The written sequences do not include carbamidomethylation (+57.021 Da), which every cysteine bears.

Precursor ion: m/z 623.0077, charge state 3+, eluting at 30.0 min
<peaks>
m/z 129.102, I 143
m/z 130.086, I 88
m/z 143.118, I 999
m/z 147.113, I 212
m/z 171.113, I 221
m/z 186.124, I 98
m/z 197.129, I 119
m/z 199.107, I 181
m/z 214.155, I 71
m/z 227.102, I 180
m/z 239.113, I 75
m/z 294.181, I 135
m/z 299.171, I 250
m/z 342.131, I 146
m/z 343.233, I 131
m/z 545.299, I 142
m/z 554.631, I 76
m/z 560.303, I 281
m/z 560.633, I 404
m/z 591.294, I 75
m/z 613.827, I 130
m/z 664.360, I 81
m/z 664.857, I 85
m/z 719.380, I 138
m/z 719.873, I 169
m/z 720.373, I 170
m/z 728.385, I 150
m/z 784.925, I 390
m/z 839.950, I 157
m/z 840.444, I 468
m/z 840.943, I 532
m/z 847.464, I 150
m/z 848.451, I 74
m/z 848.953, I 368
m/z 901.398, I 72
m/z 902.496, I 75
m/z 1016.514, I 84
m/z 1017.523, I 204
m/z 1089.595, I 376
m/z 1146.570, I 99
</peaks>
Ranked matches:
#1 GIQLQTHPNVDKELFK [0.99]
Calculated mass: 1865.9999 Da
Share of listed intensity explained: 69%
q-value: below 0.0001
Organism: Nezara viridula
Neutral mass: 1866.001 Da
Residues whose order the peaks leave open: G1-I2, P8-L14
Annotation: a2 (143.118), y14-NH3^2+ iso1 (840.943), y14-NH3^2+ (840.444), y13^2+ (784.925), y9 (1089.595), y14^2+ (848.953), b3 (299.171), b2 (171.113), y1 (147.113), y12-NH3^2+ iso1 (720.373), y12-NH3^2+ (719.873), y14-H2O^2+ (839.950), y12^2+ (728.385), y1-H2O (129.102), y9^2+ (545.299), y12-H2O^2+ (719.380), y2 (294.181), y10^2+ (613.827), y1-NH3 (130.086), y11^2+ iso1 (664.857), y11^2+ (664.360), internal-TH (239.113)

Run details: The sample is from Nezara viridula. The sample: material: salivary glands; sex and stage: mature female; extract: soluble protein extract, trypsin digest. Digestion enzyme: trypsin. Tandem mass spectra were obtained on Q Exactive Plus.